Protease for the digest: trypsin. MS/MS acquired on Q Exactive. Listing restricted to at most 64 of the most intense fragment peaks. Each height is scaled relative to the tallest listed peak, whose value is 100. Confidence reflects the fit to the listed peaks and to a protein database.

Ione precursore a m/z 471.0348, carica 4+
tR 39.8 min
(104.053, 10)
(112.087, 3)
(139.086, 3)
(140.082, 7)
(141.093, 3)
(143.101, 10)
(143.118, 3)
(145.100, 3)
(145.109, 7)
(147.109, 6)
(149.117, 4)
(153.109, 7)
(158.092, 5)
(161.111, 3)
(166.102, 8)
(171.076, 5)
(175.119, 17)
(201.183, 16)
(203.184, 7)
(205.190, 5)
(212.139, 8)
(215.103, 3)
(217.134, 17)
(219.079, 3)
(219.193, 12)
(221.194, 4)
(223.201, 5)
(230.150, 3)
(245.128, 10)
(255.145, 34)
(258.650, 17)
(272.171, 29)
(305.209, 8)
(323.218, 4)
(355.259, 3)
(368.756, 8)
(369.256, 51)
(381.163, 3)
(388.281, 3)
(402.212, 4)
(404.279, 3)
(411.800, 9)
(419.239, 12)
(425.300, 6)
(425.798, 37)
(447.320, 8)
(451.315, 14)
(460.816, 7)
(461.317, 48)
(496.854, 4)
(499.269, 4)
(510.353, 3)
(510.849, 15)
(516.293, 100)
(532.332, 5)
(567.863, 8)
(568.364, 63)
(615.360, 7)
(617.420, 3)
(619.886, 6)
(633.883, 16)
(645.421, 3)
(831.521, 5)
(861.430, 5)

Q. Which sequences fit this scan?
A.
- [+304.2054]-K[+304.2054]LAVN[+0.9840]MVPFPR, 99%

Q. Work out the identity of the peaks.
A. 104.053 = imm M; 112.087 = imm R-NH3; 158.092 = y1-NH3; 175.119 = y1; 215.103 = int VN[+0.9840]; 217.134 = int PF-CO; 245.128 = int PF; 255.145 = y2-NH3; 258.650 = y4++; 272.171 = y2; 305.209 = cleaved tag; 369.256 = b1++; 402.212 = y3-NH3; 419.239 = y3; 425.798 = b2++; 461.317 = b3++; 499.269 = y4-NH3; 510.849 = b4++; 516.293 = y4; 568.364 = b5++; 615.360 = y5; 633.883 = b6++; 861.430 = y7

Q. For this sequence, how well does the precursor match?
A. theoretical_mz=471.0365; error=-3.5 ppm.